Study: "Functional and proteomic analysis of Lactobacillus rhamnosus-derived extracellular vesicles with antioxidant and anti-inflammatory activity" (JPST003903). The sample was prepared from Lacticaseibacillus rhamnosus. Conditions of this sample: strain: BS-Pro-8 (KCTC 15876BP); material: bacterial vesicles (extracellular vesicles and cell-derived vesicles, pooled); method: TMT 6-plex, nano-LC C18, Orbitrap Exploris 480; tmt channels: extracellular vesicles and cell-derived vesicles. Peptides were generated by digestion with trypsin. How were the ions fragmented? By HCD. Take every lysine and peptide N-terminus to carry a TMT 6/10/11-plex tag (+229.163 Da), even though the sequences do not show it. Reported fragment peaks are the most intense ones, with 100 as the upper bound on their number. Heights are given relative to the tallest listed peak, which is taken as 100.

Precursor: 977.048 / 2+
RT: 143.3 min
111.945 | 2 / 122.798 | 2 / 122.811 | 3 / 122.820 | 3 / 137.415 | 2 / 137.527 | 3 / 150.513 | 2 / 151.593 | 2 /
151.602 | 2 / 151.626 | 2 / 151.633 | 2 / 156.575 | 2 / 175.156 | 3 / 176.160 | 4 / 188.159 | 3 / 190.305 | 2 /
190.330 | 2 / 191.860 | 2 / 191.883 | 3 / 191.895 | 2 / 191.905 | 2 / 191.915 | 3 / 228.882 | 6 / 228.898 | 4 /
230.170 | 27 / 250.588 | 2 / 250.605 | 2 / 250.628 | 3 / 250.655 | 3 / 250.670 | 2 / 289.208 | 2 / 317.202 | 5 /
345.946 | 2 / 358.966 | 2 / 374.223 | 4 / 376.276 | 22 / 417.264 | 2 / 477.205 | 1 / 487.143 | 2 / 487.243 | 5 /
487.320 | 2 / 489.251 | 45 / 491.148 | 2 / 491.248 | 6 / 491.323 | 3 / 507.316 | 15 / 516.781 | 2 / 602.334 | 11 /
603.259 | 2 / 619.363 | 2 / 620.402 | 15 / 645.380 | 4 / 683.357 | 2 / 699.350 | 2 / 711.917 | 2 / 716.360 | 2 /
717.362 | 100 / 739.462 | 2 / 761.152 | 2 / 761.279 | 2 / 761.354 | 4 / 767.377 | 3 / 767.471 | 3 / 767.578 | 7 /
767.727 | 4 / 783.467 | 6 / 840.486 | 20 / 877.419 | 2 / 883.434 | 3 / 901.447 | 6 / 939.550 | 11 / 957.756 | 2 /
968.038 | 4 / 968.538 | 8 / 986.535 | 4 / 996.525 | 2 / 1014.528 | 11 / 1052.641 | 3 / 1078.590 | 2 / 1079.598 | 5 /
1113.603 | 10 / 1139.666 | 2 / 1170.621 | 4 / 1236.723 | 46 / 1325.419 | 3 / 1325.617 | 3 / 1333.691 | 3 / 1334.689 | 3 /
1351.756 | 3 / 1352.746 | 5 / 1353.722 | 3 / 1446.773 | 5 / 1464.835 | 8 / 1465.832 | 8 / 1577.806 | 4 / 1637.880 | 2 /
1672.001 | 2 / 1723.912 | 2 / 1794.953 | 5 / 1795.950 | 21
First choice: SGDIDPSLVGYLMK
ID confidence: high, 99%
Formula: C82[13C]8H147N17[15N]2O26S; Share of listed intensity explained: 68%; Bonds covered: 13 of 13; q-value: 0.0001; Observed mass: 1952.081 Da; Order not shown by the fragments: none
Fragment ions: 230.170 intact tag; 289.208 a1; 317.202 b1; 374.223 b2; 376.276 y1; 489.251 b3; 507.316 y2; 602.334 b4; 620.402 y3; 699.350 b5-H2O; 717.362 b5; 783.467 y4; 840.486 y5; 883.434 b7-H2O; 901.447 b7; 939.550 y6; 968.038 parent-H2O++; 968.538 parent-NH3++; 986.535 a8; 996.525 b8-H2O; 1014.528 b8; 1052.641 y7; 1113.603 b9; 1139.666 y8; 1170.621 b10; 1236.723 y9; 1333.691 b11; 1334.689 b11 isotope; 1351.756 y10; 1446.773 b12; 1464.835 y11; 1465.832 y11 isotope; 1577.806 b13